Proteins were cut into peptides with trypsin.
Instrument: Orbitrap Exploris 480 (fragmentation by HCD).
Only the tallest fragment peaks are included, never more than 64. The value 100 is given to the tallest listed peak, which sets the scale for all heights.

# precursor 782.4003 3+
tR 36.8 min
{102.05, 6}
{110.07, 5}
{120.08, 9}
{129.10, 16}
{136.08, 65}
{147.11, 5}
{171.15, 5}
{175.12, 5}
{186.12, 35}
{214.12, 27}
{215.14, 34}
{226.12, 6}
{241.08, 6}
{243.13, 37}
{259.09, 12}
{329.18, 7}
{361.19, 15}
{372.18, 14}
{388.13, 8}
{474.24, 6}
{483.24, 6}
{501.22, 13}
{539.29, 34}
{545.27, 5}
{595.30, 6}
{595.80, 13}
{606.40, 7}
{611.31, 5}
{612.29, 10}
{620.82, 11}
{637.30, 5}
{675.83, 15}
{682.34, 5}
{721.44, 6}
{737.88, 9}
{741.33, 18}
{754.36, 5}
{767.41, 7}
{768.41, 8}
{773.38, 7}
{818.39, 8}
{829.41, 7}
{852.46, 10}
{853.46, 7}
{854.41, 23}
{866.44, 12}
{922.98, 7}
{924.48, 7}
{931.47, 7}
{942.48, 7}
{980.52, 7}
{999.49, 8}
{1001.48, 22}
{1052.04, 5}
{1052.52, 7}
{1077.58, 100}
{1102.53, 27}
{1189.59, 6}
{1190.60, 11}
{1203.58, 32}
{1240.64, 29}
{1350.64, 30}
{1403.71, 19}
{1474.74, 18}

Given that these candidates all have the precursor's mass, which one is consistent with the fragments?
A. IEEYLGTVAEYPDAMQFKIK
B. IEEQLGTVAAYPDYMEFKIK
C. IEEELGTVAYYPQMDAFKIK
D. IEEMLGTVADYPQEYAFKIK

Answer: C

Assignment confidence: 0.99
Fragment assignments:
mz,ion
102.05,Imm-E
120.08,Imm-F
129.10,y1-18
136.08,Imm-Y
147.11,y1
215.14,a2
226.12,internal PQ
241.08,internal EE-18
243.13,b2
259.09,internal EE
329.18,internal GTVA
372.18,b3
388.13,internal EEE
501.22,b4
539.29,y9^2
606.40,y5
620.82,y10^2
737.88,y12^2
754.36,b7-18
852.46,y7
866.44,y15^2
922.98,y16^2
942.48,b9
980.52,y8
1052.04,y18^2
1077.58,y9
1240.64,y10
1403.71,y11
1474.74,y12